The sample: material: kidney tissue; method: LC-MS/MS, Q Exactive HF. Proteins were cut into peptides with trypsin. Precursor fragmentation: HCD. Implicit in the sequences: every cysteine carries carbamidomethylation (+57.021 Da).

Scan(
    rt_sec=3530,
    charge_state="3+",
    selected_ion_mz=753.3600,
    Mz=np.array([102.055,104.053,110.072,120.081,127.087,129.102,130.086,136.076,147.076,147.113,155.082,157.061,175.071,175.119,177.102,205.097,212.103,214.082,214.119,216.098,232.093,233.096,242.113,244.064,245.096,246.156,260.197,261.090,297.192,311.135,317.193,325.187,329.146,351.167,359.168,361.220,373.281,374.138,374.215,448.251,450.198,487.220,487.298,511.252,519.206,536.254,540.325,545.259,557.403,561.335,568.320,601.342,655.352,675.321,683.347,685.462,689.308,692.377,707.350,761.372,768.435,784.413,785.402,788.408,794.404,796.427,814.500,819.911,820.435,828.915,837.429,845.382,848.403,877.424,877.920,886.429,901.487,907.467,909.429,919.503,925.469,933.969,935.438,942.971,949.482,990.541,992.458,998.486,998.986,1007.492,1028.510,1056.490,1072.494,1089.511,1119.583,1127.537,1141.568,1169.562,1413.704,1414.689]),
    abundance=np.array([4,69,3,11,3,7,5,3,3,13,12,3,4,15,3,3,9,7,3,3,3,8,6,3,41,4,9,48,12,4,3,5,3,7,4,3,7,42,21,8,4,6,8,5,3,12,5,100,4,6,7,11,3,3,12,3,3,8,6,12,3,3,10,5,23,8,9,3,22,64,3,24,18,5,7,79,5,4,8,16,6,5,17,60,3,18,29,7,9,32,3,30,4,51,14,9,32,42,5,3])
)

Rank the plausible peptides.
[Acetyl]-AMEIDSRPGGLPGSSCNLGAAR - 99%

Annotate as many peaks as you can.
102.055 is immonium E | 104.053 is immonium M | 127.087 is internal PG-CO | 147.076 is internal SS-CO | 155.082 is internal PG | 157.061 is internal SS-H2O | 175.071 is internal SS | 175.119 is y1 | 212.103 is internal PGG | 214.082 is internal GSS-H2O | 232.093 is internal GSS | 233.096 is internal ME-CO | 242.113 is internal PGS | 245.096 is b2 | 246.156 is y2 | 261.090 is internal ME | 317.193 is y3 | 325.187 is internal PGGL | 329.146 is internal PGSS | 359.168 is internal DSR | 374.138 is b3 | 374.215 is y4 | 487.220 is b4 | 487.298 is y5 | 536.254 is y11-H2O²⁺ | 545.259 is y11²⁺ | 601.342 is y6 | 707.350 is y15²⁺ | 761.372 is y7 | 785.402 is y16²⁺ | 819.911 is y17-H2O²⁺ | 828.915 is y17²⁺ | 845.382 is b7 | 848.403 is y8 | 877.424 is y18-H2O²⁺ | 877.920 is y18-NH3²⁺ | 886.429 is y18²⁺ | 933.969 is y19-H2O²⁺ | 935.438 is y9 | 942.971 is y19²⁺ | 992.458 is y10 | 998.486 is y20-H2O²⁺ | 998.986 is y20-NH3²⁺ | 1007.492 is y20²⁺ | 1072.494 is y11-NH3 | 1089.511 is y11 | 1141.568 is a11 | 1169.562 is b11